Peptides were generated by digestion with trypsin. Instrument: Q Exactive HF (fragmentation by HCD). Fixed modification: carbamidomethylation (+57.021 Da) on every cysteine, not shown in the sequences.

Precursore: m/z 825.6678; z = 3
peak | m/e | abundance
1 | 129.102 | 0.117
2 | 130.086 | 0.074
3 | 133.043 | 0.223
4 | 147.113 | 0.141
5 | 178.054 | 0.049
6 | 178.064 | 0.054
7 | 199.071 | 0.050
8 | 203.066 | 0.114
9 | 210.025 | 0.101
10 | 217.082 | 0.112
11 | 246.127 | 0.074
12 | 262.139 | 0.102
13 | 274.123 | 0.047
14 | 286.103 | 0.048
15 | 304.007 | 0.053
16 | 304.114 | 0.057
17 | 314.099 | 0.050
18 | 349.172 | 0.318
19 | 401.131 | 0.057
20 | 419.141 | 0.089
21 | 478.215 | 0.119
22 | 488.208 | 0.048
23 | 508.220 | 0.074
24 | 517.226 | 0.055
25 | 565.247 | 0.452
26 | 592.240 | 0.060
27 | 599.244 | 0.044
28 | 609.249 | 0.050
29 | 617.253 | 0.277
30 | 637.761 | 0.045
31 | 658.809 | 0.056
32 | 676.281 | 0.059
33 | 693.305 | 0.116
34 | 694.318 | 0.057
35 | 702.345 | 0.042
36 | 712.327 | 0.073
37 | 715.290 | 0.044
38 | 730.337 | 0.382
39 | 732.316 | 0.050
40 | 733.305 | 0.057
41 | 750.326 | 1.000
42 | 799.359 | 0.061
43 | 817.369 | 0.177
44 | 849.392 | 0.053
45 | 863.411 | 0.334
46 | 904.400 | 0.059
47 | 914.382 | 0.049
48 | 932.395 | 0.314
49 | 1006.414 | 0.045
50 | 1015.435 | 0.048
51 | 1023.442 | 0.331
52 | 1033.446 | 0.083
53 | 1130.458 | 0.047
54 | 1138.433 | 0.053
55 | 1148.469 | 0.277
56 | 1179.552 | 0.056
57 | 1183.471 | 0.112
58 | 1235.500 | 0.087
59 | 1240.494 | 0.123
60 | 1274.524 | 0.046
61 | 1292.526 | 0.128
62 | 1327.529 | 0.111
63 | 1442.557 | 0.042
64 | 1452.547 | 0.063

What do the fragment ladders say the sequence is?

For precursor m/z 825.6678 and charge 3+: neutral mass 2473.982 Da.

y series, read from the C-terminus, beginning at water plus a proton (19.018):
y1 147.113: +128.095 = K
y2 262.139: +115.026 = D
y3 349.172: +87.033 = S
y4 478.215: +129.043 = E
y5 565.247: +87.032 = S
y6 693.305: +128.058 = Q
y7 750.326: +57.021 = G
y8 863.411: +113.085 = L/I
y9 1023.442: +160.031 = C(+57.02)
y10 1183.471: +160.029 = C(+57.02)
y11 1240.494: +57.023 = G
y12 1327.529: +87.035 = S
y13 1442.557: +115.028 = D
Last y ion to MH+: 1032.43 = a gap (residues unknown)

The b ions, taken from the N-terminus, build up from a proton (1.007):
b 488.208: +487.201 = a gap (residues unknown)
b 617.253: +129.045 = E
b 730.337: +113.084 = L/I
b 817.369: +87.032 = S
b 932.395: +115.026 = D
b 1033.446: +101.051 = T
b 1148.469: +115.023 = D
b 1235.500: +87.031 = S
b 1292.526: +57.026 = G
b 1452.547: +160.021 = C(+57.02)

Partial sequence: <487.201>ELSDTDSGCCLGQSESDK. L is written for L/I.

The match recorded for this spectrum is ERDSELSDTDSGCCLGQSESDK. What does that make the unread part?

The gap of 487.201 is ERDS, calculated 487.203.
Calculated mass 2473.981 Da; observed 2473.982 Da.

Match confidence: confident, 99%
Marked peaks: {"y1-H2O": 129.102, "y1-NH3": 130.086, "C(cam) immonium": 133.043, "y1": 147.113, "int SE-H2O": 199.071, "int DS": 203.066, "int SE": 217.082, "y2": 262.139, "y5-H2O++": 274.123, "int SDT-H2O": 286.103, "int SDT": 304.114, "y3": 349.172, "int SDTD": 419.141, "y4": 478.215, "b4": 488.208, "b9-H2O++": 508.220, "b9++": 517.226, "y5": 565.247, "y10++": 592.240, "b5-H2O": 599.244, "b11-H2O++": 609.249, "b5": 617.253, "b12-H2O++": 637.761, "y6-NH3": 676.281, "y6": 693.305, "a6": 702.345, "b6-H2O": 712.327, "b6": 730.337, "y7-H2O": 732.316, "y7-NH3": 733.305, "y7": 750.326, "b7-H2O": 799.359, "b7": 817.369, "y8": 863.411, "a8": 904.400, "b8-H2O": 914.382, "b8": 932.395, "y9-NH3": 1006.414, "b9-H2O": 1015.435, "y9": 1023.442, "b9": 1033.446, "b10-H2O": 1130.458, "b10": 1148.469, "y10": 1183.471, "b11": 1235.500, "y11": 1240.494, "b12-H2O": 1274.524, "b12": 1292.526, "y12": 1327.529, "y13": 1442.557, "b13": 1452.547}